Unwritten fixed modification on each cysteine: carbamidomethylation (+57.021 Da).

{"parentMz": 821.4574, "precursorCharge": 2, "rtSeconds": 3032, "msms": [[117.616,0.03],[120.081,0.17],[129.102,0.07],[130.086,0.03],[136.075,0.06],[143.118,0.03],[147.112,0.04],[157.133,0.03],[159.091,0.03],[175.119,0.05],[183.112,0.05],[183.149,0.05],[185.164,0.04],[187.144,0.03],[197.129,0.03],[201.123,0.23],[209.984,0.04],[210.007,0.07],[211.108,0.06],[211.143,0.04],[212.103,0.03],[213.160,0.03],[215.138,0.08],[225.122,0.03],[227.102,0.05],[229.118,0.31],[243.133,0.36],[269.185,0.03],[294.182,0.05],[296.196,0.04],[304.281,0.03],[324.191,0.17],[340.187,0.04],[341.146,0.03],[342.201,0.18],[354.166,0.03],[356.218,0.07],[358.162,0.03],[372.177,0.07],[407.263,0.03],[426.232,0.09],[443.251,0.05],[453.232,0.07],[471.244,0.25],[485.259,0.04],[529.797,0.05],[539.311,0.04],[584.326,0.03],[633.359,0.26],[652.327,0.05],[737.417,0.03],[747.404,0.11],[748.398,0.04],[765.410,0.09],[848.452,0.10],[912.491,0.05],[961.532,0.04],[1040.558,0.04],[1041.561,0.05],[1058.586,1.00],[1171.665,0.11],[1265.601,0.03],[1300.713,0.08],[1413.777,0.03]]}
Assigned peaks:
m/z 147.112: y1 +K
m/z 294.182: y2 +F
m/z 407.263: y3 +L
m/z 633.359: y5 +PE
m/z 747.404: y6 +N
m/z 848.452: y7 +T
m/z 961.532: y8 +L
m/z 1058.586: y9 +P
m/z 529.797: y9 2+
m/z 1171.665: y10 +L
m/z 1300.713: y11 +E
m/z 229.118: b2 +EV
m/z 342.201: b3 +I
m/z 471.244: b4 +E
m/z 584.326: b5 +L
m/z 129.102: y1-H2O
m/z 130.086: y1-NH3
m/z 1041.561: y9-NH3
m/z 211.108: b2-H2O
m/z 324.191: b3-H2O
m/z 453.232: b4-H2O
m/z 201.123: a2
m/z 443.251: a4
m/z 183.149: internal LP-CO
m/z 185.164: internal VI-CO
m/z 187.144: internal LT-CO
m/z 197.129: internal LT-H2O
m/z 211.143: internal LP
m/z 212.103: internal NP
m/z 213.160: internal VI
m/z 215.138: internal LT
m/z 225.122: internal IE-H2O
m/z 227.102: internal PE
m/z 243.133: internal IE
m/z 340.187: internal ELP
m/z 341.146: internal NPE
m/z 356.218: internal IEL
m/z 426.232: internal PLTN
m/z 652.327: internal PLTNPE
m/z 120.081: Imm-F
Best hit: EVIELPLTNPELFK
Match confidence: 99%
Modified residues: none
Formula: C77H124N16O23
Precursor mass error: -1.4 ppm
Matched intensity: 82%
Backbone bonds with an ion: 11 of 13
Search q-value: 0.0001
From protein: 26S proteasome regulatory subunit (TGGT1_228210, A0A125YUA9)
Position in protein: 157-170
Order taken from the database: E1-V2, P10-E11

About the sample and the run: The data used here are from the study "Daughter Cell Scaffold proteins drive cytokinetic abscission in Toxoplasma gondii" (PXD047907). Taxon: Toxoplasma gondii GT1. Recorded for this sample: material: tachyzoites. Digest: trypsin. Instrument: Q Exactive.